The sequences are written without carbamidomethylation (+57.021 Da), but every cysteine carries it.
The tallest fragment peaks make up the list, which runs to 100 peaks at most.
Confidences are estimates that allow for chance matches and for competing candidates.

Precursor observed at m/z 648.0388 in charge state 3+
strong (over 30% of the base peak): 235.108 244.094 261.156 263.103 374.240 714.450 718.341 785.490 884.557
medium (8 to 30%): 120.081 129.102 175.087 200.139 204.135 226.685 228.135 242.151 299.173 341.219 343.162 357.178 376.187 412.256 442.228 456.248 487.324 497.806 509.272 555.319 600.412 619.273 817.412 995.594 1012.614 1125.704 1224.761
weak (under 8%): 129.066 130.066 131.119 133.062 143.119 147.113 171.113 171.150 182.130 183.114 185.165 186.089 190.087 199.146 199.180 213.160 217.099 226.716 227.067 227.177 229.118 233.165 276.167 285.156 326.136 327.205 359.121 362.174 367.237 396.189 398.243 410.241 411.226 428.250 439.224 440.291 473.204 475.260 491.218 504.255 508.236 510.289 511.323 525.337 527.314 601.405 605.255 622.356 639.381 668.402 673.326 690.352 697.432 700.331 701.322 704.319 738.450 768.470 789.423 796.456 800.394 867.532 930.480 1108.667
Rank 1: DFIDQVVLQVANLLLGGK
Posterior probability: 0.99
Precursor error: +0.5 ppm | Observed mass: 1941.095 Da
Peak labels: 235.11 a2, 785.49 y8, 263.10 b2, 374.24 y4, 261.16 y3, 884.56 y9, 718.34 b6, 714.45 y7, 244.09 int DQ, 487.32 y5, 343.16 int DQV, 357.18 int IDQ, 120.08 immonium F, 817.41 b7, 242.15 int LQ, 1125.70 y11, 619.27 b5, 1012.61 y10, 600.41 y6, 341.22 int VLQ, 442.23 int DQVV, 376.19 b3, 995.59 y10-17, 299.17 int QVA, 228.14 int QV, 200.14 int QV-28, 412.26 int LQVA, 204.14 y2, 1224.76 y12, 456.25 int IDQV, 129.10 y1-18, 186.09 int AN, 185.17 int VL-28, 491.22 b4, 147.11 y1, 701.32 b6-17, 285.16 int VAN, 398.24 int VANL, 227.18 int LL, 768.47 y8-17, 700.33 b6-18, 229.12 int ID, 199.18 int LL-28, 199.15 int VV, 327.21 int QVV, 213.16 int VL, 171.15 int VV-28, 171.11 int VA, 1108.67 y11-17, 143.12 int VA-28, 867.53 y9-17, 697.43 y7-17, 473.20 b4-18

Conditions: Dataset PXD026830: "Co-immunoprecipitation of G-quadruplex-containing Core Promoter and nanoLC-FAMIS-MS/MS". This sample is of Homo sapiens origin. Recorded for this sample: strain: HEK293T; material: nuclear extract; extract: pull-down with biotinylated G4-containing core promoter DNA; treatment: TMPyP4; dose: 20 µM. Digested with trypsin. Instrument = Orbitrap Exploris 480; fragmentation = HCD.